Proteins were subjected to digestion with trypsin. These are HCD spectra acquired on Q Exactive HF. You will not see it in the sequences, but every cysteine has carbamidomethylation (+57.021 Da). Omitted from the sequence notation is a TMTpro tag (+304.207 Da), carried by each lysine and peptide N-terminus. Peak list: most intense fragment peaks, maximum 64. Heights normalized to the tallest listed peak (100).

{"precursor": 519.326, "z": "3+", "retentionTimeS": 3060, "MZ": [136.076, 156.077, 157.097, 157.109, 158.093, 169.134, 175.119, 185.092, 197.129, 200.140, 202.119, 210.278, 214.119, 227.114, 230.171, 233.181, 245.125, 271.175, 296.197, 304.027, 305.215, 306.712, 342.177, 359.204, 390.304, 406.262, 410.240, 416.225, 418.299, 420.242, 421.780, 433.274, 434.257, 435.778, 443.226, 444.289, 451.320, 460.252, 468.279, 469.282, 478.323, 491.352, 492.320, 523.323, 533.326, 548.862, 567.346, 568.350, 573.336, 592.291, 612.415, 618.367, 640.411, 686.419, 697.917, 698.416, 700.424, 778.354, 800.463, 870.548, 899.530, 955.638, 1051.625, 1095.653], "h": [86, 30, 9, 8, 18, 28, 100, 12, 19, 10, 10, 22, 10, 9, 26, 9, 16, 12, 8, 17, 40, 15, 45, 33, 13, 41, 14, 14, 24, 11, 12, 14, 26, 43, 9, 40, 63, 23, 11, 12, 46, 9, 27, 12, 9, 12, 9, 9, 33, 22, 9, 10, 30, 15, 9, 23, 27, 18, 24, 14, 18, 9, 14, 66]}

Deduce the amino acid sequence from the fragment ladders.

A neutral mass of 1554.956 Da follows from the precursor at m/z 519.326 with charge 3+.

y series, C-terminal residue first, counted from water plus a proton (19.018):
y1 175.119: +156.101 = R
y3 359.204: +184.085 = tentatively P + S, order unknown
y4 460.252: +101.048 = T
y5 573.336: +113.084 = L/I
y6 686.419: +113.083 = L/I
y7 800.463: +114.044 = N
y8 899.530: +99.067 = V
y10 1095.653: +196.123 = tentatively P + V, order unknown
Last y ion to whole peptide (MH+): 460.31 = R with the terminal +304.21

Reading, N- to C-terminus: R(196.123 Da)VNLLT(184.085 Da)R (unresolved stretches are given as masses). Read L as L or I.

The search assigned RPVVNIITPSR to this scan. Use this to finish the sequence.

The gap of 196.123 is PV, calculated 196.121.
The gap of 184.085 is PS, calculated 184.085.
The peptide's calculated mass is 1554.953 Da.

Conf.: firm, 99%
Marked peaks: y1-18 at 157.109, y1-17 at 158.093, y1 at 175.119, y2-17 at 245.125, b2-17^2 at 271.175, internal-PVV at 296.197, intact tag at 305.215, y3-17 at 342.177, y3 at 359.204, internal-PVVN at 410.240, b5^2 at 435.778, y4-17 at 443.226, y4 at 460.252, b6^2 at 492.320, internal-PVVNI at 523.323, b7^2 at 548.862, y5 at 573.336, b3-17 at 640.411, y6 at 686.419, y7 at 800.463, b5 at 870.548, y8 at 899.530, y10 at 1095.653